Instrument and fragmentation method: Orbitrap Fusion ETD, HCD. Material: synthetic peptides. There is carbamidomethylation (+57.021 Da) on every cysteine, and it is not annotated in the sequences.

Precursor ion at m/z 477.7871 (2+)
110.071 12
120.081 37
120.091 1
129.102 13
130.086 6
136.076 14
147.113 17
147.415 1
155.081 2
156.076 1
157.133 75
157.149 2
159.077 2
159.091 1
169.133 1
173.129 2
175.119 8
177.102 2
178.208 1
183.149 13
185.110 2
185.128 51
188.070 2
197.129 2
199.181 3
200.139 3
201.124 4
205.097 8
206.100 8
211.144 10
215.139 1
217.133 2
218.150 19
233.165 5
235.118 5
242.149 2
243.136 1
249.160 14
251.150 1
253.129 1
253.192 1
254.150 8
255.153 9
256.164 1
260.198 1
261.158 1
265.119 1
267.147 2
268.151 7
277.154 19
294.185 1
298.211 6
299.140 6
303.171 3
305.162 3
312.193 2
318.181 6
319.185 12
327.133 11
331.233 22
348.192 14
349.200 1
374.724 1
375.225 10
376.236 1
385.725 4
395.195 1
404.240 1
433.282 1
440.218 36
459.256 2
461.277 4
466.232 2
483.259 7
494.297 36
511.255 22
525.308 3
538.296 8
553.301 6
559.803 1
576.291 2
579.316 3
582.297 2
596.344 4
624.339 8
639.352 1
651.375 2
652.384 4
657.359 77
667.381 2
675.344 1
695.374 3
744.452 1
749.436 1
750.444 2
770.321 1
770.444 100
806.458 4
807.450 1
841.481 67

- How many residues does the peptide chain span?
  8 residues long.

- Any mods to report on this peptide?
  No.

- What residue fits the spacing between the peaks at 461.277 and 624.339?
  The interval measures 163.062 and matches tyrosine (Y), residue mass 163.063.

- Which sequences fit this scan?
  LAIYYLAK
Confidence: 99%

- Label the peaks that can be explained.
  770.444 (y6); 657.359 (y5); 157.133 (a2); 841.481 (y7); 185.128 (b2); 494.297 (y4); 440.218 (int IYY); 331.233 (y3); 511.255 (int AIYY); 218.150 (y2); 277.154 (int IY); 147.113 (y1); 249.160 (int IY-CO); 136.076 (immonium Y); 348.192 (int AIY); 129.102 (y1-H2O); 327.133 (int YY); 624.339 (b5); 298.211 (b3); 130.086 (y1-NH3); 553.301 (int IYYL); 299.140 (int YY-CO); 596.344 (a5); 201.124 (y2-NH3); 385.725 (y6^2+); 461.277 (b4); 200.139 (y2-H2O); 433.282 (a4); 349.200 (int AIY M+1)

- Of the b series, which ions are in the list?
  b2, b3, b4 and b5.